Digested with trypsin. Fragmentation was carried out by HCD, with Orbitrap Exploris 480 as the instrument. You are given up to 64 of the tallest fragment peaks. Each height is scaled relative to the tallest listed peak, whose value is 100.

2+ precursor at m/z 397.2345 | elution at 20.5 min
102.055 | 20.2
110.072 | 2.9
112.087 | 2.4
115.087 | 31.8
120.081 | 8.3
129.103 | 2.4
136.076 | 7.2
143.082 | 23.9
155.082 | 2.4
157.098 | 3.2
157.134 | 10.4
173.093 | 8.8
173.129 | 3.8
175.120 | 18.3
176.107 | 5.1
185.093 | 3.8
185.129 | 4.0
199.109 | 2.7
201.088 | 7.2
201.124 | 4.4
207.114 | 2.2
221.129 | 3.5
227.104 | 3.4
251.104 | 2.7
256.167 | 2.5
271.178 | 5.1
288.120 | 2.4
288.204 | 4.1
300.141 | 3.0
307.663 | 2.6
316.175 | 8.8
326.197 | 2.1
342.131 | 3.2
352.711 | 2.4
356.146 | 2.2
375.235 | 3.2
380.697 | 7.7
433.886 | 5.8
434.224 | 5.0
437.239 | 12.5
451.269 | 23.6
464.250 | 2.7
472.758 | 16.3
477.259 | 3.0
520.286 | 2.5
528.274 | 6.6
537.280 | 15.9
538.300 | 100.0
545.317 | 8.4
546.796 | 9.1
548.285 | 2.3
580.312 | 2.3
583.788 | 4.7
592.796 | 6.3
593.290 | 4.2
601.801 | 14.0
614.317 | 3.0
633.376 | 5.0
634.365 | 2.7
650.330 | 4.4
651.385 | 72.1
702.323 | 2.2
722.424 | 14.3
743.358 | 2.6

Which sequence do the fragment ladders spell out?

Neutral mass 792.454 Da (precursor m/z 397.2345, 2+).

y ladder (C-terminus first), start = water + proton (19.018):
y1 175.120: +156.102 = R
y2 288.204: +113.084 = L/I
y3 451.269: +163.065 = Y
y4 538.300: +87.031 = S
y5 651.385: +113.085 = L/I
y6 722.424: +71.039 = A
Delta mass, final y ion to intact peptide (MH+): 71.04 = A

b-ion ladder, read starting at the N-terminus, from a single proton (1.007):
b2 143.082: +142.075 = possibly A + A
b3 256.167: +113.085 = L/I

Record: peptide AALSYLR, matched; mass 792.449 Da, calculated. These steps cannot tell L from I.

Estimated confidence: 99%
Annotated peaks: y(1) = 175.120, y(2) = 288.204, y(3) = 451.269, y(4) = 538.300, y(5) = 651.385, y(5) 2+ = 326.197, y(6) = 722.424, b(2) = 143.082, b(3) = 256.167, y(2)-NH3 = 271.178, y(4)-H2O = 520.286, y(5)-H2O = 633.376, y(5)-NH3 = 634.365, y(6)-H2O 2+ = 352.711, a(2) = 115.087, int AL-CO = 157.134, int LS-CO = 173.129, int AL = 185.129, int LS = 201.124, int SY = 251.104, imm R-NH3 = 112.087, imm Y = 136.076